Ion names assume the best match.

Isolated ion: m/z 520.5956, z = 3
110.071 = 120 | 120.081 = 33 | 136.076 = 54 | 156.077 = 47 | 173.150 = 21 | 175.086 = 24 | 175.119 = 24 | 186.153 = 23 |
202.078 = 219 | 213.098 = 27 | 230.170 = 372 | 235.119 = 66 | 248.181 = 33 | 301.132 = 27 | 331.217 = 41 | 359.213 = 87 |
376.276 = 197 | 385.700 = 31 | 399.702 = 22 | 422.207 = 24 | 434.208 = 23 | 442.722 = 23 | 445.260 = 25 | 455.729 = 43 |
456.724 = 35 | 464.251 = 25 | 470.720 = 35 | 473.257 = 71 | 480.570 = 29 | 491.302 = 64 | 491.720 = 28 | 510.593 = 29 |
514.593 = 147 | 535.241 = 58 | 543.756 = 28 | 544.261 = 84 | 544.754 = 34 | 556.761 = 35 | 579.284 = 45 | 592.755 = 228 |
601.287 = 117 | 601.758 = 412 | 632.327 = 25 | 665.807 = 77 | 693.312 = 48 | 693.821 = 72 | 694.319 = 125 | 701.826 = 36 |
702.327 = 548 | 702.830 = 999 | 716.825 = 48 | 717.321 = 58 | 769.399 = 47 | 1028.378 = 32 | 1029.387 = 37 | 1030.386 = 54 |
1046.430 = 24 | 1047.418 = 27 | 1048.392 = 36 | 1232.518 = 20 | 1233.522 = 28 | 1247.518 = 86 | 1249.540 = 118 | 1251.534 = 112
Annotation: 376.276: y1 +K(tmt); 491.302: y2 +D; 422.207: y5^2 +SNE(na); 544.261: y7^2 +PF; 601.287: y8^2 +N; 359.213: b1 +(tmt)-E; 473.257: b2 +N; 331.217: a1; 445.260: a2; 514.593: parent-H2O^3; 120.081: immonium F; 230.170: intact tag
Interpretation: (tmt)-ENPFSNEDK(tmt), carrying a sodium ion in place of a proton (+21.982 Da) at an undetermined site [50%]
Precursor neutral mass: 1558.765 Da

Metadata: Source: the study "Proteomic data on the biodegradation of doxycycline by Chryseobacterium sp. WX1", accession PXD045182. The biological material was derived from Chryseobacterium sp. P567. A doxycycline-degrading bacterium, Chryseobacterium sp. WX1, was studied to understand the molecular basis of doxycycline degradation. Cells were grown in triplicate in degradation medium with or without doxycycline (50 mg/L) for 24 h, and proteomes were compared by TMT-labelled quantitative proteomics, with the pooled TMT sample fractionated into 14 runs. The sample: strain: WX1; material: cells; time: 24 h; medium: doxycycline degradation medium. For digestion, trypsin was used. Instrument and fragmentation method: Orbitrap Exploris 480, HCD.